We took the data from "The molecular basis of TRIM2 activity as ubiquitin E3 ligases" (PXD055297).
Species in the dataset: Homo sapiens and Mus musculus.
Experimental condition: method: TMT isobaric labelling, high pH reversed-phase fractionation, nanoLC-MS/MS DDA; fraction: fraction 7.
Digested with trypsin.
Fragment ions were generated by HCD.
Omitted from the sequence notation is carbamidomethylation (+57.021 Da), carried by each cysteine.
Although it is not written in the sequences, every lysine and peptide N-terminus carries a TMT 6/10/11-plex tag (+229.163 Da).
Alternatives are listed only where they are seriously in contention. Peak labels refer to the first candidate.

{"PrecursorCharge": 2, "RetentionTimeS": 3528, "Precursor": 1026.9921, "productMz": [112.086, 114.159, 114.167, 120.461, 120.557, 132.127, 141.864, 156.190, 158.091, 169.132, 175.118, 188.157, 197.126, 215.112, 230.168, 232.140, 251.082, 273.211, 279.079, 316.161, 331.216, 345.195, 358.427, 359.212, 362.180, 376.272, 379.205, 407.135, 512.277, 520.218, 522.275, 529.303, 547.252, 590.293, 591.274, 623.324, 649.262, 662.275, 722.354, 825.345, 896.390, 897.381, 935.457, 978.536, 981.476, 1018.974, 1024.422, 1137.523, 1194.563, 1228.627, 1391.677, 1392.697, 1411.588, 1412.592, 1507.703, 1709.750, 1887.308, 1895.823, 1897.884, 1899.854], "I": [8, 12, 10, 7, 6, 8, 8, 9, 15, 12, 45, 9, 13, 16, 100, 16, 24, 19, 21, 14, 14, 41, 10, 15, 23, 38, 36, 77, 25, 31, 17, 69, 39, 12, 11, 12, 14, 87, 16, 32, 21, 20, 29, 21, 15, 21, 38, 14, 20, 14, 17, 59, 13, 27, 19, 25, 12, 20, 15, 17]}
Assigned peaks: y1 (175.118), y2 (232.140), y5 (529.303), y11 (1228.627), y12 (1391.677), b1 (345.195), b3 (547.252), b4 (662.275), b5 (825.345), b6 (896.390), b7 (1024.422), b8 (1137.523), b10 (1411.588), y1-NH3 (158.091), y2-NH3 (215.112), y3-NH3 (316.161), y5-NH3 (512.277), immonium R-NH3 (112.086), intact tag (230.168)
Interpretation: DSDDYAQLCNIPVTGR - firm
PTMs: only the fixed ones | Calculated mass: 2051.9785 Da | Explained intensity: 44% | Observed mass: 2051.970 Da | Residues whose order the peaks leave open: S2-D3, C9-N10, P12-T14